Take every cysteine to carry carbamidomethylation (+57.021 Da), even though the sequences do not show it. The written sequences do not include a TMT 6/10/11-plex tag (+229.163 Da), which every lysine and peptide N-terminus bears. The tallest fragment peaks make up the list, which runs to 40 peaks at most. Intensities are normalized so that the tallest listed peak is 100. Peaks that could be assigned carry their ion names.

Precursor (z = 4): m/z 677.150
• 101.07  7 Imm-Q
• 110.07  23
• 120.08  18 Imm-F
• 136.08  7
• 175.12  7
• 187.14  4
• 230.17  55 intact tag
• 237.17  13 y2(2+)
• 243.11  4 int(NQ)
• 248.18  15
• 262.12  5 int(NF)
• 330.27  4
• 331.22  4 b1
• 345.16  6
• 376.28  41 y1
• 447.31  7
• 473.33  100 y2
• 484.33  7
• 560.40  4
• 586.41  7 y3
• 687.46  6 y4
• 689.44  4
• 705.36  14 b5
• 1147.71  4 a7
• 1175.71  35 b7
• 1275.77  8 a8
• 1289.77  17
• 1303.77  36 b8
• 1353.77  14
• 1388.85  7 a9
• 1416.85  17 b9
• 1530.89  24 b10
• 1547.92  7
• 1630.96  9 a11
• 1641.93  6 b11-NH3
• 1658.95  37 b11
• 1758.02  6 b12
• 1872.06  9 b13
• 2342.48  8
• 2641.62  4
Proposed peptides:
* TASTDLKQLNQVNFTLPK: very high, 99%
Molecular formula: C113[13C]12H208N27[15N]3O35
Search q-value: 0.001
From protein: Rab11 family-interacting protein 1 (RAB11FIP1, Q6WKZ4)
Species: Homo sapiens
Order not shown by the fragments: A2-D5, L6-K7

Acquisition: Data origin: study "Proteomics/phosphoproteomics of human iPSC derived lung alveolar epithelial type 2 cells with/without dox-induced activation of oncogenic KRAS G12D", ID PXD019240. This sample is of Homo sapiens origin. Recorded for this sample: strain: iPSC line with NKX2-1 GFP and SFTPC tdTomato reporters; material: iPSC-derived alveolar epithelial type 2 cells; genotype: doxycycline-inducible KRAS G12D in AAVS1; extract: whole proteome; tmt mix: doxycycline vs vehicle. Proteins were digested with trypsin. Spectrometer: Q Exactive HF-X. Where isotope peaks gave a fragment's charge, it was converted to its singly charged m/z.